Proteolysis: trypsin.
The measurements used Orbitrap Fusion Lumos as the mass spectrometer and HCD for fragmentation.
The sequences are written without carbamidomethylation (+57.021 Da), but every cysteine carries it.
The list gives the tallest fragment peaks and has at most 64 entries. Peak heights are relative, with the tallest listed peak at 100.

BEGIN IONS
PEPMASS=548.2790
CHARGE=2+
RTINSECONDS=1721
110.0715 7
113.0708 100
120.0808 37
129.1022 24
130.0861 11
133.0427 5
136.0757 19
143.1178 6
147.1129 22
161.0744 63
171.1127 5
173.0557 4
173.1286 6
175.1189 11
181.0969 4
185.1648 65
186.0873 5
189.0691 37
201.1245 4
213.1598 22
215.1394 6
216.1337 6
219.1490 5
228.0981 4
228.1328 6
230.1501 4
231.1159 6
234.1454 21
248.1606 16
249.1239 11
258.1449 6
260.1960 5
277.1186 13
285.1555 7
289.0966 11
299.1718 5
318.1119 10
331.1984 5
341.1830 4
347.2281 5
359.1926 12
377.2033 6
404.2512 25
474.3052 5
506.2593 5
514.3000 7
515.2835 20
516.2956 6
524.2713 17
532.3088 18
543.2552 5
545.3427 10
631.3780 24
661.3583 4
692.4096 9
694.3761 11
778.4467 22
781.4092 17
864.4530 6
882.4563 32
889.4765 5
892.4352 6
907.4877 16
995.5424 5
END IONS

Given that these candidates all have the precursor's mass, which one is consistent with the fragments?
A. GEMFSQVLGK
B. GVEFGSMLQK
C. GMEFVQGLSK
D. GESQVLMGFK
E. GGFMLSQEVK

Final answer: C, GMEFVQGLSK. Matched b and y ions per candidate: 5 for A, 1 for B, 10 for C, 1 for D and 1 for E.

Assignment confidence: 99%
Fragment assignments:
  120.0808 imm. F
  129.1022 y1-H2O
  130.0861 y1-NH3
  147.1129 y1
  161.0744 a2
  189.0691 b2
  216.1337 y2-H2O
  234.1454 y2
  258.1449 y5-NH3++
  285.1555 internal VQG
  299.1718 internal QGL
  318.1119 b3
  347.2281 y3
  404.2512 y4
  514.3000 y5-H2O
  515.2835 y5-NH3
  532.3088 y5
  631.3780 y6
  778.4467 y7
  889.4765 y8-H2O
  907.4877 y8